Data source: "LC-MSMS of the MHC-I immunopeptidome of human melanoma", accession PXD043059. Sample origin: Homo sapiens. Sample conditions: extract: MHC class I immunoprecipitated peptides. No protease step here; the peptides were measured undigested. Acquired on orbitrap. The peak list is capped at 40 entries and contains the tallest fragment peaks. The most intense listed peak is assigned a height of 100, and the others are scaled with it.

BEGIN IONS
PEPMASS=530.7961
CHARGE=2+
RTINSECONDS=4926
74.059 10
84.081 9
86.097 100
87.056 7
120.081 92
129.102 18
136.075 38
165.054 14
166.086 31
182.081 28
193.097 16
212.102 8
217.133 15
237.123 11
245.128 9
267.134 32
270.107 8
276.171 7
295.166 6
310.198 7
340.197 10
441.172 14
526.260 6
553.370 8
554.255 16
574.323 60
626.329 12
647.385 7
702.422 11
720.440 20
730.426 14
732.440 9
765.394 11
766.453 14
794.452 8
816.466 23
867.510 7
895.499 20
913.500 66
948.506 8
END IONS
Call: FPNKPPLTF - 99%
Calculated mass: 1059.5753 Da; Error: +2.2 ppm; Species: Homo sapiens; Observed mass: 1059.578 Da
Marked peaks: y1 166.086 | y2 267.134 | y5 574.323 | y6 702.422 | y7 816.466 | y8 913.500 | b2 245.128 | b7 794.452 | b8 895.499 | a2 217.133 | a8 867.510 | internal PN 212.102 | internal PNK 340.197 | internal PNKPPL 647.385 | immonium T 74.059 | immonium K-NH3 84.081 | immonium L/I 86.097 | immonium N 87.056 | immonium F 120.081